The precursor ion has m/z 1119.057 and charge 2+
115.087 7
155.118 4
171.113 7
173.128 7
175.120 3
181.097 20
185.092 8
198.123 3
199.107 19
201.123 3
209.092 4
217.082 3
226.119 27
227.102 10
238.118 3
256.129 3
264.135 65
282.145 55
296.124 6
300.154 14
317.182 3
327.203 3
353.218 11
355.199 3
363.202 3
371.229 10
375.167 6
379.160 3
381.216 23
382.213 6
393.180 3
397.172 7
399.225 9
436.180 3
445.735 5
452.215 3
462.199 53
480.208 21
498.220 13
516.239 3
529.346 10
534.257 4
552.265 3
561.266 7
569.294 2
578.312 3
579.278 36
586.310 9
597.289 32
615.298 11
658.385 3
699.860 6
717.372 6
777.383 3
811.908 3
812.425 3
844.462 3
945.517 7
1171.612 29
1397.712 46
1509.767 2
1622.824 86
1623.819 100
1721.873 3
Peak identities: y1 +R (175.12), y4 +QIL (529.35), y5 +E (658.39), y6 +W (844.46), y7 +T (945.52), y9 +PE (1171.61), y9^2+ (586.31), y11 +PE (1397.71), y13 +PQ (1622.82), y13^2+ (811.91), y14 +V (1721.87), b2 +SE (217.08), b5 +PTT (516.24), b6 +V (615.30), b3-H2O (296.12), b4-H2O (397.17), b5-H2O (498.22), b6-H2O (597.29), internal PTT-H2O (282.15), internal PTT (300.15), internal PTTV (399.23), internal PQPE (452.22), y13 isotope (1623.82)
Leading candidate: SEPTTVPQPEPETWEQILR
Confidence: almost certain
Not ruled out: -
Monoisotopic mass: 2236.1012 Da; Taxon: Homo sapiens; Order taken from the database: S1-E2, P3-T5, P7-Q8, P9-E10, P11-E12, Q16-L18

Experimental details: The sample analysed here came from Homo sapiens. Ion dissociation was performed by HCD.